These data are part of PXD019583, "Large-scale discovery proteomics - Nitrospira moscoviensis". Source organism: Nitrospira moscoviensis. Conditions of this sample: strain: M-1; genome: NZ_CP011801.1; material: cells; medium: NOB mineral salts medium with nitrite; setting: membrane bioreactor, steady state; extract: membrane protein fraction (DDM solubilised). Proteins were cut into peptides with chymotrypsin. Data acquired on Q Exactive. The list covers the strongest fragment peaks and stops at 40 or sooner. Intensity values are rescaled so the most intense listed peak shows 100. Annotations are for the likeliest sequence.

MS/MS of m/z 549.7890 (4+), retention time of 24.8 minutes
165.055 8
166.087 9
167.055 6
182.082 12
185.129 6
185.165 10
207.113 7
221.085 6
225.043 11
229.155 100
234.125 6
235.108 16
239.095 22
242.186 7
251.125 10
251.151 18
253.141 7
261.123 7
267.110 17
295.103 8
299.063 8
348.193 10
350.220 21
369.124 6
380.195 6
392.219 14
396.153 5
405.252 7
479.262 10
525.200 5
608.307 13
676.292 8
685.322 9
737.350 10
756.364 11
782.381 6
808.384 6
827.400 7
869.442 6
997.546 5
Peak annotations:
m/z 185.129: int AI
m/z 185.165: a_2
m/z 229.155: y_2
m/z 242.186: int LK
m/z 251.151: int LH
m/z 261.123: int YP
m/z 267.110: int HE
m/z 350.220: b_3
m/z 380.195: int LHE
m/z 392.219: y_3
m/z 396.153: int HEE
m/z 405.252: int LKY
m/z 479.262: b_4
m/z 608.307: b_5
m/z 737.350: b_6
m/z 782.381: b_14++
m/z 808.384: b_7
Best hit: VLHEEEAAIRANDDLKYPL
Confidence in the match: high, 90%
Theoretical neutral mass: 2195.1222 Da
Mass error: +2.1 ppm
Explained intensity: 56%
Bond coverage: 8 of 18
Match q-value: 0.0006
Measured neutral mass: 2195.127 Da